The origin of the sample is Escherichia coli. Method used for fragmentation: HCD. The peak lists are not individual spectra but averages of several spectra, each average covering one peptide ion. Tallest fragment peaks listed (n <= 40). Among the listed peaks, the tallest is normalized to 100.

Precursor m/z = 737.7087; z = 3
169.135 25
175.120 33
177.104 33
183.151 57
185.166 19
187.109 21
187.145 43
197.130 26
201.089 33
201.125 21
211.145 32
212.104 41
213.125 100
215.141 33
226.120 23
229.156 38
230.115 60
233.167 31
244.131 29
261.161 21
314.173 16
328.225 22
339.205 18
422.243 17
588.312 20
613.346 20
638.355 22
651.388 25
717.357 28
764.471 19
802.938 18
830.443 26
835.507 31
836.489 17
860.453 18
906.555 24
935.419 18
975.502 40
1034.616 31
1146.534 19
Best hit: AEIFSDPAMSQQAALSYLLR
P(correct): 90%
Calculated monoisotopic mass: 2210.1042 Da | Matched intensity: 18% | Protein: Translocation and assembly module subunit TamB (tamB, P39321) | Residues: 1130-1149 | Organism: Escherichia coli
Ions assigned: y1 at 175.120; b2 at 201.089; b3 at 314.173; y5 at 651.388; y6 at 764.471; y7 at 835.507; y8 at 906.555; y9 at 1034.616